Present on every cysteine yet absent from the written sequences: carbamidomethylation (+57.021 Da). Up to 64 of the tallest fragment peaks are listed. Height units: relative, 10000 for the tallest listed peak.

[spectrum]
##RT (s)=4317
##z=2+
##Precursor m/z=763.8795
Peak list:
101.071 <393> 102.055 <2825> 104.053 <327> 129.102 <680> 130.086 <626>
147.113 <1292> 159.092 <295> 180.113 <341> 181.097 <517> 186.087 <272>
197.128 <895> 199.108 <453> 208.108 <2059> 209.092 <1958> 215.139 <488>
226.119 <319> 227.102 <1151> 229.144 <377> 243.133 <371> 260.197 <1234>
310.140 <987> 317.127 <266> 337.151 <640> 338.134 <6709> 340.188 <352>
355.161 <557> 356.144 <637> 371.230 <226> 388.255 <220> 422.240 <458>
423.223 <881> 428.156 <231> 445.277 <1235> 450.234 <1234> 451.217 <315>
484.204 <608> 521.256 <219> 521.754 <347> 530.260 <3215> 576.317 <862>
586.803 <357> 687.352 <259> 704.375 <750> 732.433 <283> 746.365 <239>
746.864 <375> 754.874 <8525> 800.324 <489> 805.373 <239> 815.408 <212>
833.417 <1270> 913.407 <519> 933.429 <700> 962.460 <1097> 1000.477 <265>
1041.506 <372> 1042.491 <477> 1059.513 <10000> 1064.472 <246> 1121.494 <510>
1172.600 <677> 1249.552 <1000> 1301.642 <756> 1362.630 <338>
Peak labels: 147.113: y1, 260.197: y2, 388.255: y3, 445.277: y4, 576.317: y5, 704.375: y6, 833.417: y7, 962.460: y8, 1059.513: y9, 530.260: y9^2+, 1172.600: y10, 586.803: y10^2+, 1301.642: y11, 226.119: b2, 355.161: b3, 129.102: y1-H2O, 130.086: y1-NH3, 371.230: y3-NH3, 687.352: y6-NH3, 1041.506: y9-H2O, 1042.491: y9-NH3, 521.256: y9-H2O^2+, 208.108: b2-H2O, 209.092: b2-NH3, 337.151: b3-H2O, 338.134: b3-NH3, 450.234: b4-H2O, 451.217: b4-NH3, 805.373: b7-H2O, 933.429: b8-H2O, 1064.472: b9-H2O, 1121.494: b10-H2O, 1249.552: b11-H2O, 1362.630: b12-H2O, 101.071: a1, 754.874: precursor-H2O^2+, 186.087: internal-GQ, 199.108: internal-PE-CO, 215.139: internal-EL-CO, 227.102: internal-PE, 243.133: internal-EL, 317.127: internal-QMG, 340.188: internal-PEL, 356.144: internal-PEQ(deam), 484.204: internal-PEQ(deam)Q, 102.055: imm. E, 104.053: imm. M
Peptide call: QPELPEQ(deam)QMGQLK, probability 98%
PTMs: deamidation on Q7 | Chemical formula: C65H107N17O23S | Precursor error: -0.1 ppm | Share of listed intensity explained: 88% | Backbone bonds with an ion: 11 of 12 | Source protein: Involucrin (IVL, P07476) | Residues: 302-314 | Protein's organism: Homo sapiens | Residues whose order the peaks leave open: Q1-P2

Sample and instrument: Species: Homo sapiens. Conditions of this sample: material: saliva; clinical group: healthy; fraction: 8. Digestion enzyme: trypsin. The spectra were recorded with HCD fragmentation.